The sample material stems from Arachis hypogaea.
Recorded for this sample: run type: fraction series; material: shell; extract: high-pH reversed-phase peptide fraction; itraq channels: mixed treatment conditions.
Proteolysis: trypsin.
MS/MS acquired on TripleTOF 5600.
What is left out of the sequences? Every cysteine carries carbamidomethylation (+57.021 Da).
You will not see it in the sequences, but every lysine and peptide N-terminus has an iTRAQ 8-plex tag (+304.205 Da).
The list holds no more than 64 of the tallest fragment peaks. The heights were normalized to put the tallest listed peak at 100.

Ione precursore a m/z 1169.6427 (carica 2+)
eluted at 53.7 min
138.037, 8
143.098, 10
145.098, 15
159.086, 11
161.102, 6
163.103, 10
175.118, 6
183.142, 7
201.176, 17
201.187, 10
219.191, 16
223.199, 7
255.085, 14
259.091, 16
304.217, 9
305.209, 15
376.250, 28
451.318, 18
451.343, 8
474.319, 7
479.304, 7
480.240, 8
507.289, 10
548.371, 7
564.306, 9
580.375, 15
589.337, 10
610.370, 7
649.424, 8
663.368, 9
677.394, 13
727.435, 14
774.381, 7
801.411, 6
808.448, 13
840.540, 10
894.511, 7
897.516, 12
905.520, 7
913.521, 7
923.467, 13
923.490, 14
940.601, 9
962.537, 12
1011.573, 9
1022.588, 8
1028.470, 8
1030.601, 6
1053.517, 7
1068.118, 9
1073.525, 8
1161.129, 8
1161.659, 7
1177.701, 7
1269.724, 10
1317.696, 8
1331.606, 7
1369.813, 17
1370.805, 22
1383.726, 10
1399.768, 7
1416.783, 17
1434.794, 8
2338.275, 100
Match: AMGIMNSFINDIFEK
P(correct): 99%
PTMs: only the fixed ones
Chemical formula: C91[13C]14H168N24[15N]2O29S2
Monoisotopic mass: 2337.2322 Da
Precursor mass error: +16.5 ppm
Bond coverage: 9 of 14
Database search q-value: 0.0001
Precursor neutral mass: 2337.271 Da
Fragment matches:
376.25 → b1
451.32 → y1
479.30 → a2
507.29 → b2
564.31 → b3
677.39 → b4
727.44 → y3
808.45 → b5
1161.13 → p-NH3++
1383.73 → b10
1399.77 → y9-NH3
1416.78 → y9